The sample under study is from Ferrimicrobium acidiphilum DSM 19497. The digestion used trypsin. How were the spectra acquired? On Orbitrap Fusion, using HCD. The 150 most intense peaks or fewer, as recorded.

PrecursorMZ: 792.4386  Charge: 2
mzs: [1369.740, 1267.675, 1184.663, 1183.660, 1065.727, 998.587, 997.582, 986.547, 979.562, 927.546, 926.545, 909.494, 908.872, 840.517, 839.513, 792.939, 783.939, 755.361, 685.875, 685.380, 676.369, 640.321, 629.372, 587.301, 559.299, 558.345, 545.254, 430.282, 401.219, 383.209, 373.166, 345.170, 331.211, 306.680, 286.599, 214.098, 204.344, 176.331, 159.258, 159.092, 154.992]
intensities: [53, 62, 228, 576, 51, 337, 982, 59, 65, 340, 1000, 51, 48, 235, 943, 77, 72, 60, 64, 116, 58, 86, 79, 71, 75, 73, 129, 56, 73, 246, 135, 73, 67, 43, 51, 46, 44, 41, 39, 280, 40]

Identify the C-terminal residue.
It is arginine (R).

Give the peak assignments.
331.211 (y3 +GVR), 430.282 (y4 +V), 558.345 (y5 +Q), 629.372 (y6 +A), 839.513 (y8 +PI), 926.545 (y9 +S), 997.582 (y10 +A), 1183.660 (y11 +W), 1369.740 (y12 +W), 685.380 (y12 2+), 401.219 (b3 +ITW), 587.301 (b4 +W), 979.562 (y10-H2O), 676.369 (y12-H2O 2+), 383.209 (b3-H2O), 640.321 (b5-H2O), 783.939 (p-NH3 2+), 345.170 (internal WW-CO), 373.166 (internal WW), 545.254 (internal TWWA), 159.092 (imm. W), 840.517 (y8 isotope), 927.546 (y9 isotope), 998.587 (y10 isotope), 1184.663 (y11 isotope)

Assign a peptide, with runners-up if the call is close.
ITWWASPIAQVGVR
Conf.: 99%

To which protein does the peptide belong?
Putative ABC transporter-binding protein (FEAC_27220, A0A0D8FQH5), residues 52 to 65.

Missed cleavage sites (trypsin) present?
It has none.

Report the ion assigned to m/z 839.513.
The signal at m/z 839.513 is annotated y8: the last 8 residues (PIAQVGVR), charge 1+.